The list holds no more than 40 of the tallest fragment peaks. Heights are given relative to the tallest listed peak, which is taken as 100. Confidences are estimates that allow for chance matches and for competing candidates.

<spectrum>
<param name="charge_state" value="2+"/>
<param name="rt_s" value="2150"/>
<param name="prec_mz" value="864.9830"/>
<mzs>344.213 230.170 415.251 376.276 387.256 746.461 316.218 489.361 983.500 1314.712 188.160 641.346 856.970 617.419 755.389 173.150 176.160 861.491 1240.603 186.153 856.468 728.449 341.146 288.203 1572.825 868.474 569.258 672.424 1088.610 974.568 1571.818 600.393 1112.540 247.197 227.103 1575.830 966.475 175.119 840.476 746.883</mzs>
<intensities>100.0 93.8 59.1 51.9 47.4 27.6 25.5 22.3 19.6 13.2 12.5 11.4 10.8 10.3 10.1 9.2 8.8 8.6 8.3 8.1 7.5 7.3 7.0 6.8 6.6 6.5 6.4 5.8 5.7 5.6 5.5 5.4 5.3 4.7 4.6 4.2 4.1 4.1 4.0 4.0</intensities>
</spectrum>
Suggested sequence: [+229.1629]-NAPENLDEQIK[+229.1629], probability 99%
Mods: a TMT 6/10/11-plex tag on the N-terminus and a TMT 6/10/11-plex tag on K11; Chemical formula: C69[13C]8H127N17[15N]2O25; Mass error: +3.2 ppm; Bonds covered: 9 of 10; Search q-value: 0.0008; From protein: Complex I assembly factor ACAD9, mitochondrial (Acad9, Q8JZN5); Position in protein: 593-603; Protein's organism: Mus musculus
Annotated peaks: y1 +K[+229.1629] = 376.28; y2 +I = 489.36; y3 +Q = 617.42; y4 +E = 746.46; y5 +D = 861.49; y6 +L = 974.57; y7 +N = 1088.61; y9 +PE = 1314.71; b1 +[+229.1629]-N = 344.21; b2 +A = 415.25; b4 +PE = 641.35; b5 +N = 755.39; b6 +L = 868.47; b7 +D = 983.50; b8 +E = 1112.54; b9 +Q = 1240.60; y3-NH3 = 600.39; y4-H2O = 728.45; b7-NH3 = 966.48; a1 = 316.22; a2 = 387.26; a6 = 840.48; precursor-NH3^2+ = 856.47; int PE = 227.10; int PEN = 341.15; int PENLD = 569.26; tag ion = 230.17; precursor-NH3^2+ M+1 = 856.97

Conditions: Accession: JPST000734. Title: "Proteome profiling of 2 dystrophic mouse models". Origin (species): Mus musculus. Conditions of this sample: strain: C57BL/6 background; material: tibialis anterior muscle; health: mixed: healthy and Duchenne muscular dystrophy models; time: 80 weeks of age; multiplexed genotypes: wild type, mdx, mdx52 (3 mice each); fraction: IEF fraction 29. The protease used was trypsin. Fragmentation by HCD; spectra measured on Q Exactive.